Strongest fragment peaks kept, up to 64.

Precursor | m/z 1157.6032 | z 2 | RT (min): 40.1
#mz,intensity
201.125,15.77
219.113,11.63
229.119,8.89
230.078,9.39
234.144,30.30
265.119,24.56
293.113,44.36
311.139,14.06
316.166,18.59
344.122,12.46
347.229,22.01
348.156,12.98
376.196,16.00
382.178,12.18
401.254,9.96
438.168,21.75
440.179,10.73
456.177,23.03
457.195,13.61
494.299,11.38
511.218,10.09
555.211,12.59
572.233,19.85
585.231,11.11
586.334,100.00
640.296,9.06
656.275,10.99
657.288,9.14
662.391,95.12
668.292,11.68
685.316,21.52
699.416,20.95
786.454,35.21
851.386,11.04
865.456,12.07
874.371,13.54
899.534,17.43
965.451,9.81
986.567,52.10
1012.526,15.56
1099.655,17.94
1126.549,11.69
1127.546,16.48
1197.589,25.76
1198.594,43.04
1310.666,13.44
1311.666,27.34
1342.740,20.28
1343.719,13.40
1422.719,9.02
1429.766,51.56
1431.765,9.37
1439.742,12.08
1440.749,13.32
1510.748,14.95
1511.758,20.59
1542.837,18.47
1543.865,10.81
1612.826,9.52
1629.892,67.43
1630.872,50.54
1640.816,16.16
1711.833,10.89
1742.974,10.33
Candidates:
#1 DINDNISLSNEISLSLPINSR	99%
Mods: none
Monoisotopic mass: 2313.1812 Da
Matched intensity: 43%
Cleavages seen: 12 of 20
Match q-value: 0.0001
Neutral mass: 2313.192 Da
Order not shown by the fragments: D1-I2, N3-N5, S7-L8, N10-E11, P17-I18, N19-R21
Assignments: {"376.196": "y3 +NSR", "586.334": "y5 +PI", "699.416": "y6 +L", "786.454": "y7 +S", "899.534": "y8 +L", "986.567": "y9 +S", "1099.655": "y10 +I", "1342.740": "y12 +NE", "1429.766": "y13 +S", "1629.892": "y15 +SL", "1742.974": "y16 +I", "229.119": "b2 +DI", "572.233": "b5 +NDN", "685.316": "b6 +I", "440.179": "b4-H2O", "555.211": "b5-NH3", "668.292": "b6-NH3", "1510.748": "b14-H2O", "1711.833": "b16-NH3", "201.125": "a2", "230.078": "internal-ND", "344.122": "internal-NDN", "1511.758": "b14-H2O M+1"}
Apparently also in the isolation window: EYYFAEAQIADFSDPAFISK (2+), giving y2 234.144, b2 293.113, y3 347.229, b3 456.177, y4 494.299, y6 662.391, b7 874.371, y10 1126.549, y11 1197.589, y12 1310.666

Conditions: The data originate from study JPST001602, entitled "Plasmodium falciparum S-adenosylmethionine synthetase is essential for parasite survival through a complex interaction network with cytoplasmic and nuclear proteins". Peptides were generated by digestion with trypsin. Ion dissociation was performed by HCD.